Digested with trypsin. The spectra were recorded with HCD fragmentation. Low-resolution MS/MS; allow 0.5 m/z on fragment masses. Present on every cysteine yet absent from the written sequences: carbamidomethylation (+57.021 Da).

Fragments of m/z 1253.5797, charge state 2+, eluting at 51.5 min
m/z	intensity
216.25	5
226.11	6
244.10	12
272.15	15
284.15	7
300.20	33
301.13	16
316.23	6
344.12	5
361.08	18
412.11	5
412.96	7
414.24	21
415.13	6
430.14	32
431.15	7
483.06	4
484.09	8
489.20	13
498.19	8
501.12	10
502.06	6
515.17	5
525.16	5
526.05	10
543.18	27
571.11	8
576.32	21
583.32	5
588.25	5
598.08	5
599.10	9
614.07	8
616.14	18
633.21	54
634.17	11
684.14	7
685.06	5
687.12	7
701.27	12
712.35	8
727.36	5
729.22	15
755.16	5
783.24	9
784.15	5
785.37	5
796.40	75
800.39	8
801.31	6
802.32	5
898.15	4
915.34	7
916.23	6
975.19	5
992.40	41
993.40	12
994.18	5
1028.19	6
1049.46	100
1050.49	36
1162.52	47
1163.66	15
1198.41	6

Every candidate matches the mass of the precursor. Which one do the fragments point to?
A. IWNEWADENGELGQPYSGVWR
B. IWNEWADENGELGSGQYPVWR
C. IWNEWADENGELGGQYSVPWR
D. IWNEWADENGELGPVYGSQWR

Choice D, IWNEWADENGELGPVYGSQWR. Tally of matched b and y ions: 11 for A, 11 for B, 11 for C and 14 for D.

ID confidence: 99%
Ions assigned: a2+ (272.15), b2+ (300.20), y2-NH3+ (344.12), y2+ (361.08), b3+ (414.24), b3+ isotope (415.13), y3+ (489.20), a4+ (515.17), b4-H2O+ (525.16), b4-NH3+ (526.05), b4+ (543.18), y4+ (576.32), y5-NH3+ (616.14), y5+ (633.21), y5+ isotope (634.17), a5+ (701.27), b5-NH3+ (712.35), b5+ (729.22), b6-NH3+ (783.24), b6-NH3+ isotope (784.15), y6+ (796.40), b6+ (800.39), b7+ (915.34), y8+ (992.40), y8+ isotope (993.40), y9+ (1049.46), y9+ isotope (1050.49), y10+ (1162.52), y10+ isotope (1163.66), b10-NH3+ (1198.41)